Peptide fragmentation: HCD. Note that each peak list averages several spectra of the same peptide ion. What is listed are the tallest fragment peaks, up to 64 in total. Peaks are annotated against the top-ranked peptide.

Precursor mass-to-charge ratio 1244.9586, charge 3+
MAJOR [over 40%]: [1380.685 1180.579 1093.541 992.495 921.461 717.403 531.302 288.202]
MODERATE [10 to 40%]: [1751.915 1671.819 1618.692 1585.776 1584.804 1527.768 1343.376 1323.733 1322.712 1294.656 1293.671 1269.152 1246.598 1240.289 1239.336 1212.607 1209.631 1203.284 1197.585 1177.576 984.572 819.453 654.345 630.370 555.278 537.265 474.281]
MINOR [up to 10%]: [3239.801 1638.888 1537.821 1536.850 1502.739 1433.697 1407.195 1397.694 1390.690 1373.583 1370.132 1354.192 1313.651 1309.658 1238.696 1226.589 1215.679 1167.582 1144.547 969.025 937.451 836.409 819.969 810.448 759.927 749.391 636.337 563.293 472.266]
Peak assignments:
- 288.202: y2 +IR
- 474.281: y3 +W
- 531.302: y4 +G
- 630.370: y5 +V
- 717.403: y6 +S
- 921.461: y8 +GM[Oxidation]
- 992.495: y9 +A
- 1093.541: y10 +T
- 1180.579: y11 +S
- 1293.671: y12 +L
- 1380.685: y13 +S
- 1527.768: y14 +F
- 1671.819: y16 +SG
- 836.409: y16^2+
- 555.278: b6
- 654.345: b7 +V
- 537.265: b6-18
- 636.337: b7-18
- 1397.694: b27-18^2+
- 1294.656: y12 isotope
Peptide: ESGPALVK[Oxidation]PTQTLTLTC[Carbamidomethyl]TFSGFSLSTAGM[Oxidation]SVGWIR
Match confidence: good, 90%
Chemical formula: C164H262N42O53S2 | Monoisotopic mass: 3731.8539 Da | Intensity explained: 57% | Cleavages seen: 15 of 34